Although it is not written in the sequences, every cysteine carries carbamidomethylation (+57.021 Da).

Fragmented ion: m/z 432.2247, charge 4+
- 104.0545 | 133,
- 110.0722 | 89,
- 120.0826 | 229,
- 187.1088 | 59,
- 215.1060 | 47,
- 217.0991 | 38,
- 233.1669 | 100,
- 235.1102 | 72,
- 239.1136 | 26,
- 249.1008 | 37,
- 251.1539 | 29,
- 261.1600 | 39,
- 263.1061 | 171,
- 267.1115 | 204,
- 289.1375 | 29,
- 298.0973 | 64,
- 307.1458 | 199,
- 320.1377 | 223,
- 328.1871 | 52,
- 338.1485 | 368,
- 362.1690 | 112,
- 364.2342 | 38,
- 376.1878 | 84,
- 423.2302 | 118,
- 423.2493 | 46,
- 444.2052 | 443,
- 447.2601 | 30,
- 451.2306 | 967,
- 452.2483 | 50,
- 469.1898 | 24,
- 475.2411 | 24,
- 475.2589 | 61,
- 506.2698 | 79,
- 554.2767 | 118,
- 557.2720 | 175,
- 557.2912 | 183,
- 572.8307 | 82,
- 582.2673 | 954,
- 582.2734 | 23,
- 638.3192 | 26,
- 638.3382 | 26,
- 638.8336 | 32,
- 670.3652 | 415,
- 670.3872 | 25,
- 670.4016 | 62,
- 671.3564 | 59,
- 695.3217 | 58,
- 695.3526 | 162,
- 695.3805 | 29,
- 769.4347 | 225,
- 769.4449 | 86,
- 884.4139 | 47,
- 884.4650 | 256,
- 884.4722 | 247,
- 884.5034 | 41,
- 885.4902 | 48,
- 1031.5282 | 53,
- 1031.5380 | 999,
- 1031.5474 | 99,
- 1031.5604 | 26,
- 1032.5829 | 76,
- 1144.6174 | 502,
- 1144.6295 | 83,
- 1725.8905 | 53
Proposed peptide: HEALMLFDVLLHCK (confidence 0.50); alternatively HEALMLFDVLIHCK (confidence 0.50)
Neutral mass: 1724.870 Da
Assignments (first sequence): 1031.5380 is y8, 451.2306 is b4, 1144.6174 is y9, 444.2052 is y3, 670.3652 is y5, 338.1485 is b3, 884.4650 is y7, 120.0826 is imm. F, 769.4347 is y6, 320.1377 is b3-H2O, 267.1115 is b2, 307.1458 is y2, 557.2912 is y4, 263.1061 is int(FD), 695.3526 is b6, 104.0545 is imm. M, 423.2302 is a4, 554.2767 is a5, 362.1690 is int(FDV), 233.1669 is int(LF-CO), 110.0722 is imm. H, 376.1878 is int(LFD), 235.1102 is int(FD-CO), 298.0973 is int(HC), 475.2589 is int(LFDV), 187.1088 is int(DV-CO), 1725.8905 is precursor, 328.1871 is int(DVL), 215.1060 is int(DV), 261.1600 is int(LF), 364.2342 is int(LLH), 249.1008 is b2-H2O, 638.8336 is y10 2+ isotope, 289.1375 is y2-H2O, 251.1539 is int(LH), 638.3382 is y10 2+, 239.1136 is a2, 582.2734 is b5

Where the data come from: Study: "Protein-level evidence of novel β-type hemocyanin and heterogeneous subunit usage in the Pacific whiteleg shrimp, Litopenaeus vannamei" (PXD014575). Sampled organism(s): Penaeus vannamei. The sample was digested using trypsin. Instrument for these spectra: TripleTOF 5600.